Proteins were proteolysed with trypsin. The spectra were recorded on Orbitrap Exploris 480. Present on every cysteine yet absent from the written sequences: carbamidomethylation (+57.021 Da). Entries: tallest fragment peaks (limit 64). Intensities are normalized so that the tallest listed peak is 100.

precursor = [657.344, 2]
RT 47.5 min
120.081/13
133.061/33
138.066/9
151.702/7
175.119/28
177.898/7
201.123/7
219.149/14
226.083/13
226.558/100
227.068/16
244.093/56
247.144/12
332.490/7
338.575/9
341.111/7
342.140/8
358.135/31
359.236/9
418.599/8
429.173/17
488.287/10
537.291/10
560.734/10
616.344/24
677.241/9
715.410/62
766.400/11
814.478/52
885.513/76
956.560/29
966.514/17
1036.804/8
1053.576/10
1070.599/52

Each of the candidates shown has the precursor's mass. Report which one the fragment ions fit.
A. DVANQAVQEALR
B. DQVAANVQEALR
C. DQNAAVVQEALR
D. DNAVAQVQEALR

Answer: C

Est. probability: 0.99
Ion assignments: 175.119 y1, 226.083 b2-H2O, 227.068 b2-NH3, 244.093 b2, 341.111 b3-NH3, 358.135 b3, 359.236 y3, 429.173 b4, 488.287 y4, 616.344 y5, 715.410 y6, 814.478 y7, 885.513 y8, 956.560 y9, 1053.576 y10-NH3, 1070.599 y10